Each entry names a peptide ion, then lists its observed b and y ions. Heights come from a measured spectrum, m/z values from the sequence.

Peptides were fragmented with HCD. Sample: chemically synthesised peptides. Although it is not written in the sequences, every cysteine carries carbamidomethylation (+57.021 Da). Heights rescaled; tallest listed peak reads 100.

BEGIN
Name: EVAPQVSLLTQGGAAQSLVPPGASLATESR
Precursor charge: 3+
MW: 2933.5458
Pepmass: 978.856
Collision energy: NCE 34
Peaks
1384.743 4% "y14"
1297.711 2% "y13"
1184.627 14% "y12"
1166.642 2% "b11"
1085.559 100% "y11"
1038.583 2% "b10"
988.506 10% "y10"
937.535 4% "b9"
891.453 8% "y9"
824.451 3% "b8"
763.394 3% "y7"
711.367 3% "b7"
676.362 4% "y6"
624.335 6% "b6"
563.278 3% "y5"
543.283 42% "y11²⁺"
525.267 2% "b5"
494.757 10% "y10²⁺"
492.241 2% "y4"
382.201 1% "y7²⁺"
300.155 2% "b3"
282.143 2% "y5²⁺"
262.151 7% "y2"
229.118 5% "b2"
175.119 6% "y1"
END

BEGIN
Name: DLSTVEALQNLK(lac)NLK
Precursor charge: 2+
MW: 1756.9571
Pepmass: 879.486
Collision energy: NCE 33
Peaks
1529.853 5% "y13"
1442.821 9% "y12"
1341.774 28% "y11"
1242.705 100% "y10"
1184.616 4% "b11"
1113.663 66% "y9"
1042.625 64% "y8"
957.489 3% "b9"
929.541 60% "y7"
829.430 3% "b8"
801.483 56% "y6"
765.430 2% "y13²⁺"
716.346 11% "b7"
687.440 27% "y5"
645.309 6% "b6"
574.356 62% "y4"
557.335 6% "y9²⁺"
516.266 6% "b5"
417.198 13% "b4"
374.240 52% "y3"
316.150 16% "b3"
260.197 16% "y2"
229.118 85% "b2"
147.113 25% "y1"
END

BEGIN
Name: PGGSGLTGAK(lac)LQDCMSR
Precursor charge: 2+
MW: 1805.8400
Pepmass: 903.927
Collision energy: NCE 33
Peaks
1709.795 32% "y16"
1652.773 43% "y15"
1508.720 56% "y13"
1254.632 26% "b13"
1237.566 84% "y10"
698.347 25% "b9"
570.288 24% "b7"
469.241 70% "b6"
356.156 69% "b5"
299.135 62% "b4"
262.151 30% "y2"
212.103 80% "b3"
175.119 100% "y1"
155.081 53% "b2"
END

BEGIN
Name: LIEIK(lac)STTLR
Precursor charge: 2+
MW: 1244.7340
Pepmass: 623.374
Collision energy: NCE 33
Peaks
1132.657 6% "y9"
1019.573 100% "y8"
890.531 46% "y7"
777.446 55% "y6"
669.418 1% "b5"
577.330 51% "y5"
490.298 10% "y4"
469.302 1% "b4"
445.769 6% "y7²⁺"
389.251 4% "y3"
389.227 6% "y6²⁺"
356.218 19% "b3"
288.203 3% "y2"
227.175 31% "b2"
175.119 10% "y1"
END

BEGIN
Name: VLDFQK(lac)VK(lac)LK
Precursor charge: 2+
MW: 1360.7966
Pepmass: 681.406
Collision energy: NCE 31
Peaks
1262.735 12% "y9"
1215.698 1% "b9"
1149.651 100% "y8"
1102.614 1% "b8"
1034.625 40% "y7"
902.498 2% "b7"
887.556 35% "y6"
803.430 5% "b6"
759.497 46% "y5"
631.871 1% "y9²⁺"
608.353 1% "b9²⁺"
603.314 4% "b5"
575.329 4% "y8²⁺"
559.381 34% "y4"
517.816 15% "y7²⁺"
475.255 4% "b4"
460.313 50% "y3"
444.282 5% "y6²⁺"
380.252 1% "y5²⁺"
328.187 61% "b3"
260.197 21% "y2"
213.160 47% "b2"
147.113 32% "y1"
END

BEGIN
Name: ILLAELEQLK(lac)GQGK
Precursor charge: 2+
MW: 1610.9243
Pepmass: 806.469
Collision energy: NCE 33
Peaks
1498.848 2% "y13"
1385.763 29% "y12"
1272.679 45% "y11"
1201.642 32% "y10"
1072.600 40% "y9"
1023.608 3% "b9"
959.516 46% "y8"
910.524 5% "b8"
830.473 19% "y7"
782.466 3% "b7"
702.414 25% "y6"
653.423 3% "b6"
589.330 46% "y5"
540.339 12% "b5"
411.297 7% "b4"
389.214 56% "y4"
340.259 24% "b3"
332.193 6% "y3"
227.175 100% "b2"
204.134 21% "y2"
147.113 3% "y1"
END

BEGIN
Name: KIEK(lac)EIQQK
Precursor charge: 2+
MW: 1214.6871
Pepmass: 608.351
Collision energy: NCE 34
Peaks
1087.599 65% "y8"
974.515 100% "y7"
941.530 39% "b7"
845.473 35% "y6"
813.472 34% "b6"
700.388 28% "b5"
645.357 21% "y5"
571.345 11% "b4"
516.314 23% "y4"
487.761 9% "y7²⁺"
403.230 26% "y3"
371.229 10% "b3"
350.697 8% "b5²⁺"
275.171 21% "y2"
242.186 16% "b2"
147.113 74% "y1"
END

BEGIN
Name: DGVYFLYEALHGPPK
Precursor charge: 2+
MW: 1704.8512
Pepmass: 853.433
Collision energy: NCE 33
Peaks
1271.678 21% "y11"
1124.610 14% "y10"
1011.526 22% "y9"
535.299 19% "y5"
398.240 18% "y4"
341.218 25% "y3"
272.124 19% "b3"
244.166 10% "y2"
147.113 100% "y1"
END